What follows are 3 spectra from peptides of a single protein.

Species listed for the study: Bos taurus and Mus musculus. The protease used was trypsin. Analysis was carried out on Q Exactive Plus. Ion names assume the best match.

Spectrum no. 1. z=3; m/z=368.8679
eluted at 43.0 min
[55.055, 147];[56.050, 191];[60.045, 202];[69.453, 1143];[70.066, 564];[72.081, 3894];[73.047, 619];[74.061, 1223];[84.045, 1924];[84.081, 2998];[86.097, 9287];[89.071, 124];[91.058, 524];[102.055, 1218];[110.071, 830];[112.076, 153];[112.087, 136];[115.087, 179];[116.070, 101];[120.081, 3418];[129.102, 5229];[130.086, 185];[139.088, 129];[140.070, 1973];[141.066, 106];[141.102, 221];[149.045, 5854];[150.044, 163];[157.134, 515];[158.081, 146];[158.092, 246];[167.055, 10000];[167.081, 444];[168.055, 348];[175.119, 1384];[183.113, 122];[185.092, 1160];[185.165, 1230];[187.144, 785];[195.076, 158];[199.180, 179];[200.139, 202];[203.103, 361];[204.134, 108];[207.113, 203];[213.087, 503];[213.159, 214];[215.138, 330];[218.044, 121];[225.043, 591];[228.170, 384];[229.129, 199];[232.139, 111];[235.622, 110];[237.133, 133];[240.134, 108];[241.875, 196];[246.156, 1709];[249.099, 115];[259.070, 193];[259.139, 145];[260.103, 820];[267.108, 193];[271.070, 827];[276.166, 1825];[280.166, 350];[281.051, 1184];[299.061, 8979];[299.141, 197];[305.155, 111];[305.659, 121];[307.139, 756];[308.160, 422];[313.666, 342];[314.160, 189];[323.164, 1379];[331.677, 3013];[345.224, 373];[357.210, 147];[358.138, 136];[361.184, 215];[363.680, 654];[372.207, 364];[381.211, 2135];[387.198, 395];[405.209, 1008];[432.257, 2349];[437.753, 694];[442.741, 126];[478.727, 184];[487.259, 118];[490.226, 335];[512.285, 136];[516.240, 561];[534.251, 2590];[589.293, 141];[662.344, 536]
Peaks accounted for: 175.119 = y1 +R; 276.166 = y2 +T; 405.209 = y3 +E; 534.251 = y4 +E; 662.344 = y5 +K; 331.677 = y5++; 381.211 = y6++ +V; 437.753 = y7++ +L; 158.092 = y1-NH3; 259.139 = y2-NH3; 387.198 = y3-H2O; 516.240 = y4-H2O; 323.164 = y5-NH3++; 372.207 = y6-H2O++; 213.087 = b2-H2O; 102.055 = a1; 203.103 = a2; 357.210 = int VKE; 72.081 = imm V; 74.061 = imm T; 84.045 = imm E-H2O; 84.081 = imm K-NH3; 86.097 = imm L/I; 112.087 = imm R-NH3
Top hit: ETLVKEETR
P(correct): 99%

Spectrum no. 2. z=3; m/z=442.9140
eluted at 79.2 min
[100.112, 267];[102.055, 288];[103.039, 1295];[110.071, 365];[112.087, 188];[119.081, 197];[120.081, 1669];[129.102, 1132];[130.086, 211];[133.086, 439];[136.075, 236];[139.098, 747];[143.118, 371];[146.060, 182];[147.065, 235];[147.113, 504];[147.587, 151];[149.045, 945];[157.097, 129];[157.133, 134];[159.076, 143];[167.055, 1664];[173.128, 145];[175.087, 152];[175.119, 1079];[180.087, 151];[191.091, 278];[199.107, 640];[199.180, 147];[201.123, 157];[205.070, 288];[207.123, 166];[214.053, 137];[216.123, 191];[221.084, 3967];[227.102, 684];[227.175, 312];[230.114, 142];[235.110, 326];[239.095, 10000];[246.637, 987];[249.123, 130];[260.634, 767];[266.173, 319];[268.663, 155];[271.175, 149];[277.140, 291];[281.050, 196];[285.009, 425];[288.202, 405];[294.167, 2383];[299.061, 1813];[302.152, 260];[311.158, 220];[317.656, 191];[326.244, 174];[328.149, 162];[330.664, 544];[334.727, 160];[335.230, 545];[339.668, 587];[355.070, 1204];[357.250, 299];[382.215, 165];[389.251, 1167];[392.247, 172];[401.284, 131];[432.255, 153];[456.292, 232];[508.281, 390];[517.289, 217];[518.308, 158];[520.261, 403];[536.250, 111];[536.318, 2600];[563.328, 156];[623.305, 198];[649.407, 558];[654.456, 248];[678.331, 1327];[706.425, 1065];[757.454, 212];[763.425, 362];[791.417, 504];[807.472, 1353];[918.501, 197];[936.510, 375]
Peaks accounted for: 175.119 = y1 +R; 288.202 = y2 +L; 389.251 = y3 +T; 536.318 = y4 +F; 268.663 = y4++; 649.407 = y5 +L; 706.425 = y6 +G; 807.472 = y7 +T; 936.510 = y8 +E; 517.289 = y9++ +P; 294.167 = b2 +RH; 147.587 = b2++; 520.261 = b4 +PE; 260.634 = b4++; 311.158 = b5++ +T; 678.331 = b6 +G; 339.668 = b6++; 791.417 = b7 +L; 271.175 = y2-NH3; 518.308 = y4-H2O; 918.501 = y8-H2O; 508.281 = y9-H2O++; 277.140 = b2-NH3; 302.152 = b5-H2O++; 330.664 = b6-H2O++; 266.173 = a2; 763.425 = a7; 328.149 = int PET; 102.055 = imm E; 110.071 = imm H; 112.087 = imm R-NH3; 120.081 = imm F
Top hit: RHPETGLFTLR
P(correct): 99%

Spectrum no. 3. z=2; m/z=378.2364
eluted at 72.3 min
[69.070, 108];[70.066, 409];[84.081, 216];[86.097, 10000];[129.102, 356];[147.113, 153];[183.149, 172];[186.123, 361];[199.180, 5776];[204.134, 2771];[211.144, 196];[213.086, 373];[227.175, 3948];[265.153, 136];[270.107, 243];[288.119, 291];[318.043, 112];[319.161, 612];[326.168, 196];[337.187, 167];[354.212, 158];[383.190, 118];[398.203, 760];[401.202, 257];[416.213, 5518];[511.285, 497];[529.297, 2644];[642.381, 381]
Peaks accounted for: 147.113 = y1 +K; 204.134 = y2 +G; 319.161 = y3 +D; 416.213 = y4 +P; 529.297 = y5 +I; 265.153 = y5++; 642.381 = y6 +L; 227.175 = b2 +LL; 129.102 = y1-H2O; 186.123 = y2-H2O; 398.203 = y4-H2O; 511.285 = y5-H2O; 199.180 = a2; 183.149 = int IP-CO; 211.144 = int IP; 213.086 = int PD; 270.107 = int PDG; 326.168 = int IPD; 383.190 = int IPDG; 70.066 = imm P; 84.081 = imm K-NH3; 86.097 = imm L/I
Top hit: LLIPDGK
P(correct): 99%

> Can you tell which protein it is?
Advanced glycosylation end product-specific receptor (Ager, Q62151, Mus musculus).

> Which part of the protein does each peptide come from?
LLIPDGK (162-168), ETLVKEETR (169-177), RHPETGLFTLR (178-188).

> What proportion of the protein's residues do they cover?
27 of 402 residues (7%).